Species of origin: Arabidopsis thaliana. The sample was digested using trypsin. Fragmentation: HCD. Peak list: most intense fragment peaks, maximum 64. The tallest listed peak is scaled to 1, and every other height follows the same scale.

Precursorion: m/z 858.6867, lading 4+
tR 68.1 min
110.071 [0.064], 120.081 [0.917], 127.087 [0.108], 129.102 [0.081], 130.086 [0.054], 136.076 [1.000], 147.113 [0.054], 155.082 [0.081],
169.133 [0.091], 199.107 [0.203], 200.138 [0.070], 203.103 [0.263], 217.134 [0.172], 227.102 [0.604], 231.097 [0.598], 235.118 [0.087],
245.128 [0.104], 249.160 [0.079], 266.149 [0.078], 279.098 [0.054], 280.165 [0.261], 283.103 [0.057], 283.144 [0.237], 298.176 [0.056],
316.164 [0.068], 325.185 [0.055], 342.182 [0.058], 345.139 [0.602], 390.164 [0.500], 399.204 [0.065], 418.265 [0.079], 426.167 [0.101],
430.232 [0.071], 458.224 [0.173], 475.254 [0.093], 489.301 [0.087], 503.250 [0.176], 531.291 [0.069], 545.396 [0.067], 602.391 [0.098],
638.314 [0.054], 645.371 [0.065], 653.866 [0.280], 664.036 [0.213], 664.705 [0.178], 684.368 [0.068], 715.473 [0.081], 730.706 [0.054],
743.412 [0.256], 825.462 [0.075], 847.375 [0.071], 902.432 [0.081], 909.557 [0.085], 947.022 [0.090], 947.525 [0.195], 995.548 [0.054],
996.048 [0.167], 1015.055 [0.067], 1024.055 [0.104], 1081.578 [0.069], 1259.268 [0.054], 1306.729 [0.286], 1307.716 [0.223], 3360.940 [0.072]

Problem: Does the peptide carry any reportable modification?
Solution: No modifications to list.

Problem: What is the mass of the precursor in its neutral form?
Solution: First m/z − 1.00728, then × 4: 3430.718 Da.

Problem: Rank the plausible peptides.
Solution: {"TENLPEYIFYDGPPFATGLPHYGHILAGTIK": "99%"}

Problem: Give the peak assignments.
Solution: 147.11 [y1] | 418.27 [y4] | 489.30 [y5] | 602.39 [y6] | 715.47 [y7] | 909.56 [y9] | 1306.73 [y12] | 653.87 [y12²⁺] | 947.02 [y18²⁺] | 995.55 [y19²⁺] | 664.04 [y19³⁺] | 1024.06 [y20²⁺] | 1081.58 [y21²⁺] | 231.10 [b2] | 345.14 [b3] | 458.22 [b4] | 847.38 [b7] | 129.10 [y1-H2O] | 130.09 [y1-NH3] | 1015.06 [y20-H2O²⁺] | 203.10 [a2] | 430.23 [a4] | 127.09 [GP-CO internal] | 155.08 [GP internal] | 199.11 [PE-CO internal] | 217.13 [PF-CO internal] | 227.10 [PE internal] | 235.12 [PH internal] | 245.13 [PF internal] | 279.10 [YD internal] | 316.16 [PFA internal] | 325.19 [NLP internal] | 342.18 [PPF internal] | 390.16 [PEY internal] | 399.20 [GPPF internal] | 426.17 [FYD internal] | 503.25 [LPEY internal] | 110.07 [H immonium] | 120.08 [F immonium] | 136.08 [Y immonium] | 947.53 [y18²⁺ isotope]

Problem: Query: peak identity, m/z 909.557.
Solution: You are looking at y9 at m/z 909.557, which corresponds to the last 9 residues (GHILAGTIK), charge 1+.